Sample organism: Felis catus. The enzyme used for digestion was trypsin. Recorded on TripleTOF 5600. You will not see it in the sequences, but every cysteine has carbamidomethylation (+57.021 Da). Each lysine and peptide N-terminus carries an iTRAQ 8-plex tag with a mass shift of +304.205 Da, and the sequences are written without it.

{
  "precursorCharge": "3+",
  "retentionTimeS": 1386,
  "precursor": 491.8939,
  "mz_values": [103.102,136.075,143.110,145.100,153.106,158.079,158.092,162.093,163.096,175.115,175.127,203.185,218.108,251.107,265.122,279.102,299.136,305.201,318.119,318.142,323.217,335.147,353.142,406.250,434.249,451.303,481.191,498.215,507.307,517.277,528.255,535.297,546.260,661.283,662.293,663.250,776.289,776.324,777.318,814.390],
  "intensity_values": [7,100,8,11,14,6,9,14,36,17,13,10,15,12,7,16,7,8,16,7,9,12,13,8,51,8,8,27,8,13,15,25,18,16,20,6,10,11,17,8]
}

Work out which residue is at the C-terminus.
R, that is, arginine.

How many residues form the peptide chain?
8 residues long.

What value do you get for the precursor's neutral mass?
1472.660 Da; that is (m/z − 1.00728) times 3.

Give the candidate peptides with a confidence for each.
1. ETYDYYCR: 0.99

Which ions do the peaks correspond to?
175.115: y1; 335.147: y2; 498.215: y3; 661.283: y4; 776.289: y5; 434.249: b1; 535.297: b2; 158.092: y1-NH3; 318.119: y2-NH3; 481.191: y3-NH3; 406.250: a1; 507.307: a2; 136.075: Y immonium

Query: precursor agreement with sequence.
theoretical_mz=491.8922; error=+3.4 ppm.